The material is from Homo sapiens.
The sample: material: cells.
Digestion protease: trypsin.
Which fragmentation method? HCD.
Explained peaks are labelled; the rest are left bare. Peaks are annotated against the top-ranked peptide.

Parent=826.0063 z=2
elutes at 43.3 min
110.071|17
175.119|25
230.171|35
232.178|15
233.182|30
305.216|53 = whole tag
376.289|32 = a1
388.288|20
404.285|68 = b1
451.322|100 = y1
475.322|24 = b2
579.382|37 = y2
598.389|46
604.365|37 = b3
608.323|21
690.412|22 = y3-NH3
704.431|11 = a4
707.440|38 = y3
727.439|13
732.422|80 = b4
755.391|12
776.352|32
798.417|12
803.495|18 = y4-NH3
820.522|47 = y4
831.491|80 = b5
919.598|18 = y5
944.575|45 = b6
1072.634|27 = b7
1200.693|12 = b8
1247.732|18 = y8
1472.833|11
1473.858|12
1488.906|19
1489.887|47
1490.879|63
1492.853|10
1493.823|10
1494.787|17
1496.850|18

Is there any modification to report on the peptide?
Yes, namely a TMTpro tag on the N-terminus and a TMTpro tag on K9.

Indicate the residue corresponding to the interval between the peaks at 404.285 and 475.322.
Taking the difference yields 71.037, in agreement with alanine (A), residue mass 71.037.

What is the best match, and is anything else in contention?
[TMTpro]-VAEQVLQQK[TMTpro] (99%)